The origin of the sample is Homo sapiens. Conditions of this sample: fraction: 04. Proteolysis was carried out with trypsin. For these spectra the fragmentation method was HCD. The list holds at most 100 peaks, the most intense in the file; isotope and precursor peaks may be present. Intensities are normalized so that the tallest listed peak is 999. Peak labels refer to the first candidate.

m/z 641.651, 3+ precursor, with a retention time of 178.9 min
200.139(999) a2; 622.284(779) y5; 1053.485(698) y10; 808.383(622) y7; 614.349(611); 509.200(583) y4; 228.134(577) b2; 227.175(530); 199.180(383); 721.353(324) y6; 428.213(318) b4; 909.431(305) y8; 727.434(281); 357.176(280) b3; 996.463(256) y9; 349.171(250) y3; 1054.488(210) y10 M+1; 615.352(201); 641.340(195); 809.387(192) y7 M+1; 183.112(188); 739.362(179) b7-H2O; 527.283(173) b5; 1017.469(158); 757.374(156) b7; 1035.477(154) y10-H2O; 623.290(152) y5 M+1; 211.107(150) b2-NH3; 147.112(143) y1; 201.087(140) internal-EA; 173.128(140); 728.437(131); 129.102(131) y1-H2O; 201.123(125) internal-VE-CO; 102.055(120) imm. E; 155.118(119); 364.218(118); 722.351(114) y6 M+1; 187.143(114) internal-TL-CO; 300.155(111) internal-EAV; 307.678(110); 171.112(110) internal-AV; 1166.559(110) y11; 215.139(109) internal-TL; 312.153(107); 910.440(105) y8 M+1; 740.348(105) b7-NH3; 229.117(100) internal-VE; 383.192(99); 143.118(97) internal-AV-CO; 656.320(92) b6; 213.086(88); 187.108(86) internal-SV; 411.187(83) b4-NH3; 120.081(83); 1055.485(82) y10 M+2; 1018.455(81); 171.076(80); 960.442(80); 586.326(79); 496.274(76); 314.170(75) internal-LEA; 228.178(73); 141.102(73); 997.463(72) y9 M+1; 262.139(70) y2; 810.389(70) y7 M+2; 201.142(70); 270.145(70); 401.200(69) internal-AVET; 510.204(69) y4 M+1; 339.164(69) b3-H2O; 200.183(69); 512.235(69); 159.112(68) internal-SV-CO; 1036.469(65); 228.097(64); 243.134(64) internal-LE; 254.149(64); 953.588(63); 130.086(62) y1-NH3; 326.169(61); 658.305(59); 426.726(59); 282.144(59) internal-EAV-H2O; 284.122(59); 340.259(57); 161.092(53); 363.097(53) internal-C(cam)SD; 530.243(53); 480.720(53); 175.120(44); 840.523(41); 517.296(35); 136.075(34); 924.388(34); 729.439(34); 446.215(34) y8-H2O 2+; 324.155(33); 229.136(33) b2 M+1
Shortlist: {"NLEAVETLGSTSVIC(cam)SDK": "99%"}
Modifications: carbamidomethylation on C15; Theoretical neutral mass: 1921.9303 Da; Explained intensity: 66%; Cleavages seen: 16 of 17; Protein match: Potassium-transporting ATPase alpha chain 1 (ATP4A, P20648); Order taken from the database: N1-L2